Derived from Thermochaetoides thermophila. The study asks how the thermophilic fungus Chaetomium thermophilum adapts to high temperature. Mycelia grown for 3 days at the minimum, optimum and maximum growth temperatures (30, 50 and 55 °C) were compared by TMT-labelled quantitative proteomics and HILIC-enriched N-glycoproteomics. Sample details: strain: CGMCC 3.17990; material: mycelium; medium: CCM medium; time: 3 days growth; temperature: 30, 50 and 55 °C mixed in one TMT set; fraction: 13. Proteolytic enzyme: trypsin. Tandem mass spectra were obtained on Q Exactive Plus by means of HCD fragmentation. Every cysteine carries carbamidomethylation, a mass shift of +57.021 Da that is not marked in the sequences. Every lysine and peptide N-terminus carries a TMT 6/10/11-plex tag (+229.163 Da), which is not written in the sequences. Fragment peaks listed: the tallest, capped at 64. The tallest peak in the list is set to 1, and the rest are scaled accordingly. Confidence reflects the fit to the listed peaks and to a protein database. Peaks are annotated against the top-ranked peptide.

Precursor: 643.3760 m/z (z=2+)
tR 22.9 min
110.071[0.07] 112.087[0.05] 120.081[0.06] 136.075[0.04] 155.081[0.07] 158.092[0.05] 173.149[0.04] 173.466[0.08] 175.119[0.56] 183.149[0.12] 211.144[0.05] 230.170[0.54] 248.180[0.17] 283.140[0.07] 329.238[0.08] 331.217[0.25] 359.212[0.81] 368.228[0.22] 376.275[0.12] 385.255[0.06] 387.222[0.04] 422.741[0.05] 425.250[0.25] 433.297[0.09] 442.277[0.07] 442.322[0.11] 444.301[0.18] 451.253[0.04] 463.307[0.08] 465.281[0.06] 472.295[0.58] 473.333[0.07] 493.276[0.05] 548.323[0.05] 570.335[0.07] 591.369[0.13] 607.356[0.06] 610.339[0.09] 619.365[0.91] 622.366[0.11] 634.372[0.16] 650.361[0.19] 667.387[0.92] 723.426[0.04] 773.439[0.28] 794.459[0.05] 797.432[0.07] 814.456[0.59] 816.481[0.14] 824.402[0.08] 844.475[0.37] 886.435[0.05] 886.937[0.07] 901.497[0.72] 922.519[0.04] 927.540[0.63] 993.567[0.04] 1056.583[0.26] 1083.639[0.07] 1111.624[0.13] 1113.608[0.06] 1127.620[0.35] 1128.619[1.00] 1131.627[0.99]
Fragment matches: imm R-NH3 112.087, imm F 120.081, internal-PG 155.081, y1-NH3 158.092, y1 175.119, internal-PI-CO 183.149, internal-PI 211.144, intact tag 230.170, internal-PGAG 283.140, a1 331.217, b1 359.212, y3-NH3 368.228, y3 385.255, y4-NH3 425.250, y4 442.277, a2 444.301, b2 472.295, internal-PGAGPI 493.276, y6 570.335, a3 591.369, b3 619.365, precursor-H2O++ 634.372, y7-NH3 650.361, y7 667.387, b5 773.439, y8-NH3 797.432, y8 814.456, a6 816.481, b6 844.475, b7 901.497, y9 927.540, a9 1083.639, b9 1111.624
Proposed sequence: EIFPGAGPIR [confident, 99%]
Modifications: only the fixed ones
Formula: C57[13C]4H97N14[15N]O15
Monoisotopic mass: 1284.7393 Da
Mass error: -1.4 ppm
Intensity explained: 68%
Source protein: RNA binding protein (CTHT_0023360, G0S4S5)
Protein positions: 509-518
Protein's organism: Chaetomium thermophilum
Measured neutral mass: 1284.737 Da